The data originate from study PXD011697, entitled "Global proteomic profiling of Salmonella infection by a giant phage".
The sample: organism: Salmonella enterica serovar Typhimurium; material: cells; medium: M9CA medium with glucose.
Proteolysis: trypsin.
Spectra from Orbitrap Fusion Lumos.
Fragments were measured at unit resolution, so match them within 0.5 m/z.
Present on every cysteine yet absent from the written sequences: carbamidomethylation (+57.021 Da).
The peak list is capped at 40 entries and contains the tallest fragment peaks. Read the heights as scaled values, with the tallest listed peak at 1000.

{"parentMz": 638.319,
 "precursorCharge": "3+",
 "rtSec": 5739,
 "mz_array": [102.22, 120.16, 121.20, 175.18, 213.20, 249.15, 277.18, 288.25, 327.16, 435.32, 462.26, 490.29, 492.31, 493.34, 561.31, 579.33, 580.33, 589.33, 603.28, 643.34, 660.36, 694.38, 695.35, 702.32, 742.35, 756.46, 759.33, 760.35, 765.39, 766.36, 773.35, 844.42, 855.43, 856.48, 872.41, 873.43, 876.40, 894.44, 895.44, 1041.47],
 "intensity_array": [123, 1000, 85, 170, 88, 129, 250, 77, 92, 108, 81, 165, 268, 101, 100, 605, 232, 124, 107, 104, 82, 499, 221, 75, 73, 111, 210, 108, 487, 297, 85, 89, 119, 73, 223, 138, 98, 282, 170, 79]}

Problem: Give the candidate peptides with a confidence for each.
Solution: VPDNYIGLFEADSGFLR (prob. 0.99)

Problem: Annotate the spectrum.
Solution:
120.16	immonium F
175.18	y1
288.25	y2
435.32	y3
492.31	y4
493.34	y4 M+1
561.31	y5-H2O or a5
579.33	y5
580.33	y5 M+1
589.33	b5
694.38	y6
695.35	y6 M+1
702.32	b6
742.35	b7-NH3
759.33	b7
760.35	b7 M+1
765.39	y7
766.36	y7 M+1
855.43	b8-NH3
856.48	b8-NH3 M+1
872.41	b8
873.43	b8 M+1
876.40	y8-H2O
894.44	y8
895.44	y8 M+1
1041.47	y9

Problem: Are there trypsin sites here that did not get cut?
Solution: The peptide contains none.

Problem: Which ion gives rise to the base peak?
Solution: You are looking at immonium F at m/z 120.16, which corresponds to the immonium ion of phenylalanine.